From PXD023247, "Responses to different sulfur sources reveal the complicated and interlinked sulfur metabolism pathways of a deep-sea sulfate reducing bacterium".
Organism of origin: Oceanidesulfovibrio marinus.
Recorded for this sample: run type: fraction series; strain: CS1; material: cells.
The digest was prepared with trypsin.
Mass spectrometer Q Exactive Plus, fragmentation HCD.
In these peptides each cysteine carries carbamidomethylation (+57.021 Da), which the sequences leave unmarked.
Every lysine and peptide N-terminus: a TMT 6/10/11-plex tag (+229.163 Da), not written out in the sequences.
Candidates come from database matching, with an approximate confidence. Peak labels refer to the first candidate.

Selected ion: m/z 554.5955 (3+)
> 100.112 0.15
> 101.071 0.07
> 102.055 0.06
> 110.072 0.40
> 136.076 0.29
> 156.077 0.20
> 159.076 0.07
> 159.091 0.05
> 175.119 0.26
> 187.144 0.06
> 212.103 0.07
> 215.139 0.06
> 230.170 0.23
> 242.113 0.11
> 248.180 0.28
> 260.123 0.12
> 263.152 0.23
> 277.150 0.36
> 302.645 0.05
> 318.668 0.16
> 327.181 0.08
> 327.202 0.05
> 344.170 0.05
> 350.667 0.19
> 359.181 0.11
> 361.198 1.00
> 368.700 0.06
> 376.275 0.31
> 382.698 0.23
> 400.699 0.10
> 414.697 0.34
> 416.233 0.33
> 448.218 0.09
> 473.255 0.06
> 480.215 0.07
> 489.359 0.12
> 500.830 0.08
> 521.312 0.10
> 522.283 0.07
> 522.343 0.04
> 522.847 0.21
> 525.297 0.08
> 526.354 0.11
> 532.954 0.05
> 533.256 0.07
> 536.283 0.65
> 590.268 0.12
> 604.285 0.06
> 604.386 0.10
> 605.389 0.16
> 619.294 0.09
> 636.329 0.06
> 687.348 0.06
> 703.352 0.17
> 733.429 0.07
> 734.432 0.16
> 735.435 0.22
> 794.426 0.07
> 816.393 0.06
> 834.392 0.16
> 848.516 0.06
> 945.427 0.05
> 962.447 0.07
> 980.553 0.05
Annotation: 101.071: Q immonium, 110.072: H immonium, 159.091: W immonium, 175.119: y1+, 230.170: tag ion, 277.150: b3++, 344.170: y2-NH3+, 350.667: b4++, 361.198: y2+, 414.697: b5++, 416.233: b2+, 480.215: b6++, 525.297: a3+, 590.268: y4+, 636.329: b4-CH4SO+, 703.352: y5+, 834.392: y6+, 945.427: y7-NH3+, 962.447: y7+
Proposed sequence: AN(+0.98)HM(+15.99)QMLNDWR
Estimated confidence: 0.98
Other candidates: none
Elemental formula: C67[13C]4H109N20[15N]O21S2 | Monoisotopic mass: 1660.7653 Da | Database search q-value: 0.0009 | Observed mass: 1660.765 Da | Residues whose order the peaks leave open: A1-N2, N8-D9